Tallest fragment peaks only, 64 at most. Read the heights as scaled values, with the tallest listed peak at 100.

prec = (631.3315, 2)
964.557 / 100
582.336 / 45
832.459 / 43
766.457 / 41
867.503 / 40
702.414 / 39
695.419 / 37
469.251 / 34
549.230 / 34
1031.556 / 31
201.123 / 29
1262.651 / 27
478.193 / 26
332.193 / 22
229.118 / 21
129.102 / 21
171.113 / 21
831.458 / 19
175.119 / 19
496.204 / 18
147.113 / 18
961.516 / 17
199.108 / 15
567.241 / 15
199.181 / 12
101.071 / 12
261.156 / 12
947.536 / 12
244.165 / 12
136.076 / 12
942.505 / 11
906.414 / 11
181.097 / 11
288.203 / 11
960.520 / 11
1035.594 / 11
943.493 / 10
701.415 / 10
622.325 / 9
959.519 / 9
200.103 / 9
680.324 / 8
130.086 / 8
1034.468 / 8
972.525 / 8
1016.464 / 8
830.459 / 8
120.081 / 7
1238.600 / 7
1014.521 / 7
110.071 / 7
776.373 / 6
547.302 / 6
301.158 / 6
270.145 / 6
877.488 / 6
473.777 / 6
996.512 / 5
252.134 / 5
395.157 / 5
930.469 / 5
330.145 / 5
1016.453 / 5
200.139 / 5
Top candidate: [-17.0265]-QDAPTAILHANK
Conf.: 99%
Molecular formula: C55H88N16O18
Theoretical neutral mass: 1260.6463 Da
Intensity explained: 57%
Backbone bonds with an ion: 10 of 11
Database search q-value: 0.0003
Residues the ladder does not order: Q1-D2
Matched peaks: 101.07 = Imm-Q, 110.07 = Imm-H, 129.10 = y1-H2O, 130.09 = y1-NH3, 147.11 = y1, 171.11 = internal-PT-CO, 181.10 = internal-PT-H2O, 199.11 = internal-PT, 252.13 = internal-APT-H2O, 261.16 = y2, 270.15 = internal-APT, 332.19 = y3, 395.16 = b4, 469.25 = y4, 473.78 = y9-H2O^2, 478.19 = b5-H2O, 496.20 = b5, 549.23 = b6-H2O, 567.24 = b6, 582.34 = y5, 622.33 = parent-H2O^2, 680.32 = b7, 695.42 = y6, 766.46 = y7, 867.50 = y8, 930.47 = b9, 947.54 = y9-NH3, 964.56 = y9, 1035.59 = y10

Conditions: Organism(s): Nicotiana benthamiana. Experimental condition: material: leaf nuclear fractions and isolated Cajal bodies; extract: fluorescence-activated sorted nuclei and particles, crosslink reversed; method: label-free, Orbitrap Exploris 480, top20 HCD; pooled peak list. Enzymatic digestion was performed using trypsin. Fragment m/z values are singly charged equivalents where a charge could be assigned, and as recorded otherwise.